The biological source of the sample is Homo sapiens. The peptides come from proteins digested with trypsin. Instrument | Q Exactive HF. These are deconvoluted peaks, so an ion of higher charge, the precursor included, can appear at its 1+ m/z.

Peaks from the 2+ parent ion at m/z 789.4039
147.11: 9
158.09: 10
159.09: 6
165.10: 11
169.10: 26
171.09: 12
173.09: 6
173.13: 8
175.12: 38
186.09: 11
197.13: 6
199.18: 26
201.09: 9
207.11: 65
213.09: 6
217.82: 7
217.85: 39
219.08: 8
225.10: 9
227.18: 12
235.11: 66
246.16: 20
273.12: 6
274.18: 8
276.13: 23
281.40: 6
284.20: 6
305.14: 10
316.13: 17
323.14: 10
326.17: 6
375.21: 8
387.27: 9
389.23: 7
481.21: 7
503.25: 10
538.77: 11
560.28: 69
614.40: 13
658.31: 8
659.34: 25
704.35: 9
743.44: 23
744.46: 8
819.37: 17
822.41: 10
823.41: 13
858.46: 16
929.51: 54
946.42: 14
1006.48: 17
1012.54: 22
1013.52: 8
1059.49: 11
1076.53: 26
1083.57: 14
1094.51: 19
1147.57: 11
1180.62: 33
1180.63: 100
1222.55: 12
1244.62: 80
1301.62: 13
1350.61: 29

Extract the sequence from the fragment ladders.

The precursor at m/z 789.4039, charge 2+, has a neutral mass of 1576.793 Da.

Starting from water plus a proton (19.018), the y series reads from the C-terminus:
y1 175.12: +156.10 = R
y2 274.18: +99.06 = V
y3 387.27: +113.09 = L/I
y5 614.40: +227.13 = possibly A + R, or L/I + N, or Q + V (order not shown)
y6 743.44: +129.04 = E
y7 858.46: +115.02 = D
y8 929.51: +71.05 = A
y9 1076.53: +147.02 = M(+15.99)
y10 1147.57: +71.04 = A
y11 1244.62: +97.05 = P
What remains between the final y ion and the whole peptide (MH+)? 333.18 = an unresolved gap

Sequence with mass gaps: <333.18>PAM[Oxidation]ADE<227.13>LVR. L = Leu or Ile.

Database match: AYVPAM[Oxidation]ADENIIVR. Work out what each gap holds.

333.18: AYV, 333.169 by calculation
227.13: NI, 227.127 by calculation
The whole peptide comes to 1576.792 Da, against 1576.793 measured.

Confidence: very high
Peaks accounted for: 158.09 is y1-NH3, 175.12 is y1, 207.11 is a2, 235.11 is b2, 274.18 is y2, 316.13 is PAM[Oxidation] internal, 387.27 is y3, 538.77 is y9 2+, 614.40 is y5, 743.44 is y6, 858.46 is y7, 929.51 is y8, 1012.54 is y9-CH4SO, 1059.49 is y9-NH3, 1076.53 is y9, 1083.57 is y10-CH4SO, 1147.57 is y10, 1180.63 is y11-CH4SO, 1244.62 is y11